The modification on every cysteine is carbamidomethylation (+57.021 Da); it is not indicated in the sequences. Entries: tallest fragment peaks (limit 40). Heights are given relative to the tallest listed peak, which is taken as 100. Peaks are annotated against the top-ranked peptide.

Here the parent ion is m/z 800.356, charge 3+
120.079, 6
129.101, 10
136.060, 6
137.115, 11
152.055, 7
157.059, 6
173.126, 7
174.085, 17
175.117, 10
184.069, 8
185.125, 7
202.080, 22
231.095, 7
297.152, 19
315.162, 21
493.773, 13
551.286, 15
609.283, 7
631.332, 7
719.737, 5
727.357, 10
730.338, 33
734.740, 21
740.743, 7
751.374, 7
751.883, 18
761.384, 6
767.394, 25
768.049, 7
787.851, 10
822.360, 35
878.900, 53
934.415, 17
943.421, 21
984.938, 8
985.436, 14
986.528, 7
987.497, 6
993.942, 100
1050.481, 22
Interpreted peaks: 175.117 is y1, 631.332 is y4, 493.773 is y7²⁺, 551.286 is y8²⁺, 730.338 is y11²⁺, 787.851 is y12²⁺, 202.080 is b2, 315.162 is b3, 822.360 is y13-H3PO4²⁺, 878.900 is y14-H3PO4²⁺, 943.421 is y15-H3PO4²⁺, 993.942 is y16-H3PO4²⁺, 1050.481 is y17-H3PO4²⁺, 184.069 is b2-H2O, 297.152 is b3-H2O, 727.357 is b7-H3PO4, 174.085 is a2, 231.095 is int TE
Ranking:
#1 NSITEIS(+79.97)DNEDDLLEYHRR (99%)
Bond coverage: 8 of 18; Protein: Pleckstrin homology-like domain family B member 1 (PHLDB1, Q86UU1); Protein positions: 577-595; Taxon: Homo sapiens

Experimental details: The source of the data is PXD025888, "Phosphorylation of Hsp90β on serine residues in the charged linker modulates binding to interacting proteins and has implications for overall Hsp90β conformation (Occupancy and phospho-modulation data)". The origin of the sample is Homo sapiens. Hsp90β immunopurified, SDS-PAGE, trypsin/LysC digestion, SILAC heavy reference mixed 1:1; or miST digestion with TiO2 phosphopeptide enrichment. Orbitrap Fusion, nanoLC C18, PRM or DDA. Instrument | Orbitrap Fusion.